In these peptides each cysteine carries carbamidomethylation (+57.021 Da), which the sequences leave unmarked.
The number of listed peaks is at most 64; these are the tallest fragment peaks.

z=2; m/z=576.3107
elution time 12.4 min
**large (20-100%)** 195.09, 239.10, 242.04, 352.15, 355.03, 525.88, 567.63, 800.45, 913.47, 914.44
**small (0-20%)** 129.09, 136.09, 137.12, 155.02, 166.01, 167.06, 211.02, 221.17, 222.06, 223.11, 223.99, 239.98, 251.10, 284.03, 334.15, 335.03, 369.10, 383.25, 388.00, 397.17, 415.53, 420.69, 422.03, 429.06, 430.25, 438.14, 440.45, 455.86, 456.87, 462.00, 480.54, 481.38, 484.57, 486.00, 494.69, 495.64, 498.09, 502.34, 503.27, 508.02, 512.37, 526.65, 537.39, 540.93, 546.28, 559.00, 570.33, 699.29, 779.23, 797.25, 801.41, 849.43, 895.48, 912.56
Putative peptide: THLTESQISK[Label:13C(6)15N(2)] - 0.99
Modifications: a heavy SILAC label on K10
Formula: C42[13C]6H82N12[15N]2O18
Calculated mass: 1150.6074 Da
Mass error: -0.4 ppm
Matched intensity: 51%
Bonds covered: 8 of 9
Protein match: Uncharacterized protein YMR178W (YMR178W, Q03219)
Labelled peaks:
  137.12 y1-H2O
  155.02 y1
  211.02 a2
  239.10 b2
  242.04 y2
  334.15 b3-H2O
  352.15 b3
  355.03 y3
  455.86 b8++
  525.88 y9++
  570.33 y5
  699.29 y6
  779.23 b7-H2O
  797.25 b7
  800.45 y7
  801.41 y7 13C
  895.48 y8-H2O
  913.47 y8
  914.44 y8 13C

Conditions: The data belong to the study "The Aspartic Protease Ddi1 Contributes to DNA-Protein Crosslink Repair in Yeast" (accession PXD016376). Origin (species): Saccharomyces cerevisiae. Sample details: material: chromatin fraction. Proteolysis: trypsin. Recorded with HCD fragmentation (instrument: Orbitrap Fusion). Fragment m/z values are accurate only to about 0.5.